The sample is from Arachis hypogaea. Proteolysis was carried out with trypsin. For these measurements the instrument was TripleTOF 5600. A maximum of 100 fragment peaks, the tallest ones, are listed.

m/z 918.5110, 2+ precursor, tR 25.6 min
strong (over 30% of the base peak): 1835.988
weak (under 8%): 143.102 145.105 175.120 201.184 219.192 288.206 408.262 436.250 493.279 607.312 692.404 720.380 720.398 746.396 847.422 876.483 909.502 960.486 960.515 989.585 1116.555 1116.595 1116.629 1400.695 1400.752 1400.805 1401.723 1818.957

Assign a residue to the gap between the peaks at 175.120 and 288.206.
Peak-to-peak difference 113.086; matches leucine or isoleucine (L/I), residue mass 113.084.

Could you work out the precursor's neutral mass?
The expression (m/z − 1.00728) × 2 evaluates to 1835.007 Da.

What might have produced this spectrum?
1. [+304.2054]-MGNIGVLTGSQGEIR, probability 99%

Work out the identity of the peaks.
y(1) (175.12); y(2) (288.21); a(1) (408.26); b(1) (436.25); b(2) (493.28); b(3) (607.31); a(4) (692.40); b(4) (720.40); y(8) (847.42); b(6) (876.48); parent-H2O 2+ (909.50); y(9) (960.52); b(7) (989.59); y(11) (1116.60); y(14) (1400.75); b(12)-H2O (1401.72); parent (1835.99)

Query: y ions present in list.
y1, y2, y8, y9, y11 and y14.

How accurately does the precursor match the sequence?
Referenced to the computed m/z of 918.5012, the error is +10.7 ppm.